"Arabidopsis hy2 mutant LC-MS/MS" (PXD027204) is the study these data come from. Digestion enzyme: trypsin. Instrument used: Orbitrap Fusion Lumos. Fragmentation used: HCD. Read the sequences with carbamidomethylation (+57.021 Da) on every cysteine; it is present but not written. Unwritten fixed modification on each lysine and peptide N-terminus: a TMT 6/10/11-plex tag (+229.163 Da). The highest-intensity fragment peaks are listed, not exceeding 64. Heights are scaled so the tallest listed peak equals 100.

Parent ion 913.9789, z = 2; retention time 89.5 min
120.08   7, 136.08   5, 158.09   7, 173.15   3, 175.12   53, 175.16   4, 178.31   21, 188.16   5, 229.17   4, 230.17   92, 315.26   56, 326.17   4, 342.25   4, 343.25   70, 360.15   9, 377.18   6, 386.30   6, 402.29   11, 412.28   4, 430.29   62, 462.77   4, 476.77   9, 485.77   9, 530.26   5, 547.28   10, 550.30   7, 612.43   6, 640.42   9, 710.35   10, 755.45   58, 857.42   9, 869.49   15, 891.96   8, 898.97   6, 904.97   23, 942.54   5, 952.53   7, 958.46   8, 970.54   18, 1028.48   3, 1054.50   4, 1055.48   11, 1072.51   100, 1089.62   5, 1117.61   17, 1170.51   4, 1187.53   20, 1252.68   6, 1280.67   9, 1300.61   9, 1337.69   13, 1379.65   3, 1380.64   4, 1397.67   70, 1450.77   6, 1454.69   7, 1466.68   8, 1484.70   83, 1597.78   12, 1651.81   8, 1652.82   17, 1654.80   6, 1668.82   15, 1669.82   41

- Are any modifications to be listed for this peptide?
  None.

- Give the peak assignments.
    120.08 immonium F
  136.08 immonium Y
  158.09 y1-NH3
  175.12 y1
  230.17 intact tag
  315.26 a1
  326.17 internal PLD
  343.25 b1
  360.15 y3-NH3
  377.18 y3
  402.29 a2
  412.28 b2-H2O
  430.29 b2
  530.26 y5-NH3
  547.28 y5
  612.43 a4
  640.42 b4
  710.35 y6
  755.45 b5
  857.42 y7
  869.49 b6
  904.97 prec-H2O²⁺
  942.54 a7
  952.53 b7-H2O
  958.46 y8
  970.54 b7
  1054.50 y9-H2O
  1055.48 y9-NH3
  1072.51 y9
  1089.62 a8
  1117.61 b8
  1170.51 y10-NH3
  1187.53 y10
  1252.68 a9
  1280.67 b9
  1300.61 y11
  1337.69 b10
  1379.65 y12-H2O
  1380.64 y12-NH3
  1397.67 y12
  1450.77 b11
  1466.68 y13-H2O
  1484.70 y13

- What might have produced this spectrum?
  * ISPLDNTFYGLSDR - 0.99